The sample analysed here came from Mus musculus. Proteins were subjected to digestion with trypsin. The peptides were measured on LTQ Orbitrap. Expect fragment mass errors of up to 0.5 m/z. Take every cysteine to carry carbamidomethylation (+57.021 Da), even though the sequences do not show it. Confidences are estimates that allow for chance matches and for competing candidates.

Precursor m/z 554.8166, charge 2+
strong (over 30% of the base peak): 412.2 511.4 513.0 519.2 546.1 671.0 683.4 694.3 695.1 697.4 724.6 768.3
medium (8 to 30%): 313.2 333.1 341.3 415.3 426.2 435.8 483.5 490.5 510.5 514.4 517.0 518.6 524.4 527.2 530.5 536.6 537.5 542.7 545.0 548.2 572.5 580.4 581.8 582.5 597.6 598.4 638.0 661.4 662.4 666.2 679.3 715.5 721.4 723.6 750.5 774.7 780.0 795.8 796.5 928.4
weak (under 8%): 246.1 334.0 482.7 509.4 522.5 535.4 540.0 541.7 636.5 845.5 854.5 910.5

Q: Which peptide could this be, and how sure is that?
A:
#1 GAALITAVACR[Label:13C(6)], probability 99%

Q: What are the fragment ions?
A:
  313.2 b4
  341.3 y2
  412.2 y3
  426.2 b5
  509.4 b6-H2O
  511.4 y4
  546.1 p-H2O++
  580.4 b7-H2O
  582.5 y5
  598.4 b7
  683.4 y6
  697.4 b8
  750.5 b9-H2O
  768.3 b9
  796.5 y7
  910.5 b10-H2O
  928.4 b10

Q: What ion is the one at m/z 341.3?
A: m/z 341.3 is identified as y2, representing the last 2 residues (CR), charge 1+.